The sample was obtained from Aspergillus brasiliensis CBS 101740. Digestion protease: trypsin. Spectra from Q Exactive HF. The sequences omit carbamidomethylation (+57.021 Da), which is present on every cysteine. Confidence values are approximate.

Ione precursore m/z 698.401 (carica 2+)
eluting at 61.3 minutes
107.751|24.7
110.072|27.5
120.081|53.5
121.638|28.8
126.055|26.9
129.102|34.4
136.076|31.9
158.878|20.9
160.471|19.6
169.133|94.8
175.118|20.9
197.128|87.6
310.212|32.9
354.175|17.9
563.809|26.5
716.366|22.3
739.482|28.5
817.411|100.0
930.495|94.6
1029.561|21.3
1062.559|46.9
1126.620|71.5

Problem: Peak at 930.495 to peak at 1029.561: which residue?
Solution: The two peaks differ by 99.066; this matches valine (V), residue mass 99.068.

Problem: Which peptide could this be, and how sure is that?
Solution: LGVPVITLDQQGR
Posterior probability: 99%
Close rivals: none found

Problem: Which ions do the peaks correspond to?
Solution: 175.12 -> y1 | 310.21 -> internal-PVI | 563.81 -> y10++ | 716.37 -> y6 | 817.41 -> y7 | 930.50 -> y8 | 1029.56 -> y9 | 1126.62 -> y10

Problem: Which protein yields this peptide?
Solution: Pre-mRNA-splicing factor (ASPBRDRAFT_49832, A0A1L9UYQ1), residues 1126 to 1138.

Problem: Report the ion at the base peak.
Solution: You are looking at y7 at m/z 817.411, which corresponds to the last 7 residues (TLDQQGR), charge 1+.

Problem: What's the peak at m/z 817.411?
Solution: You are looking at y7 at m/z 817.411, which corresponds to the last 7 residues (TLDQQGR), charge 1+.